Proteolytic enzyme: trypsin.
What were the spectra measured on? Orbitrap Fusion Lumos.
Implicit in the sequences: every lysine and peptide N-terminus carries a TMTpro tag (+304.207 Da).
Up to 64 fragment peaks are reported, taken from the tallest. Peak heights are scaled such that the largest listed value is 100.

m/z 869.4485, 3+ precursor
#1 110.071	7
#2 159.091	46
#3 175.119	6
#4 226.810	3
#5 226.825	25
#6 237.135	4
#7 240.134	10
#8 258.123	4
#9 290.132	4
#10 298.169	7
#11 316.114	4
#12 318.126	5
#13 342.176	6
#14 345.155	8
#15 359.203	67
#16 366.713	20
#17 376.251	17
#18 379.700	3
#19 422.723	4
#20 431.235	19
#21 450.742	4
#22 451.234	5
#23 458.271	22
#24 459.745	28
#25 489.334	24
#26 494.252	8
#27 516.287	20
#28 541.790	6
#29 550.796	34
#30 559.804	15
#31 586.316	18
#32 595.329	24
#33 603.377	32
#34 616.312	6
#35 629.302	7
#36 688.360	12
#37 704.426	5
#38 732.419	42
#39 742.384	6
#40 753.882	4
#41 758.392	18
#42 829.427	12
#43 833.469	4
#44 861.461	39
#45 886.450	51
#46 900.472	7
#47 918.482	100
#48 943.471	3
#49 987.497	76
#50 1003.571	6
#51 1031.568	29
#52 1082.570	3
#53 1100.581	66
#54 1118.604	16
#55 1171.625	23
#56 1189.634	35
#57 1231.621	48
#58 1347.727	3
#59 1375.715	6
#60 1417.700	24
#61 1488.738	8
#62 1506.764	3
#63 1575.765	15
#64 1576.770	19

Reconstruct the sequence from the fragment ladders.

Converting the precursor at m/z 869.4485 (3+) to neutral mass gives 2605.324 Da.

From a start of water plus a proton (19.018), the y ions read from the C-terminal end:
y1 175.119: +156.101 = R
y3 359.203: +184.084 = a gap that may be P + S (this step gives no order)
y4 458.271: +99.068 = V
y5 595.329: +137.058 = H
y6 758.392: +163.063 = Y
y7 829.427: +71.035 = A
y8 886.450: +57.023 = G
y9 987.497: +101.047 = T
y10 1100.581: +113.084 = L/I
y11 1231.621: +131.040 = M
y12 1417.700: +186.079 = W
y13 1488.738: +71.038 = A
y14 1575.765: +87.027 = S
Intact peptide (MH+) less the final y ion: 1030.57 = unidentified residues

b ladder, starting at 1.007 for a proton, read from the N-terminus:
b1 376.251: +375.244 = A with the terminal +304.21
b2 489.334: +113.083 = L/I
b3 603.377: +114.043 = N
b4 732.419: +129.042 = E
b5 861.461: +129.042 = E
b6 918.482: +57.021 = G
b7 1031.568: +113.086 = L/I
b8 1118.604: +87.036 = S
b9 1189.634: +71.030 = A
b10 1375.715: +186.081 = W
b11 1506.764: +131.049 = M

Result: ALNEEGLSAWMLTGAYHV{184.084}R, incomplete where a mass is shown. I and L are not distinguished.

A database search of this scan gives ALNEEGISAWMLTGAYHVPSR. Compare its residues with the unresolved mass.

184.084 = PS (calculated 184.085)
Peptide mass: 2605.328 Da (calculated).

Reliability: very strong
Marked peaks:
175.119	y1
359.203	y3
458.271	y4
595.329	y5
298.169	y5²⁺
758.392	y6
379.700	y6²⁺
829.427	y7
886.450	y8
987.497	y9
494.252	y9²⁺
1100.581	y10
550.796	y10²⁺
1231.621	y11
616.312	y11²⁺
1417.700	y12
1488.738	y13
1575.765	y14
376.251	b1
489.334	b2
603.377	b3
732.419	b4
861.461	b5
918.482	b6
1031.568	b7
1118.604	b8
1189.634	b9
1375.715	b10
1506.764	b11
342.176	y3-NH3
1082.570	y10-H2O
541.790	y10-H2O²⁺
900.472	b6-H2O
1171.625	b9-H2O
704.426	a4
833.469	a5
1003.571	a7
1347.727	a10
237.135	int(HV)
258.123	int(AW)
290.132	int(WM-CO)
316.114	int(EEG)
318.126	int(WM)
345.155	int(SAW)
110.071	Imm-H
159.091	Imm-W
1576.770	y14+i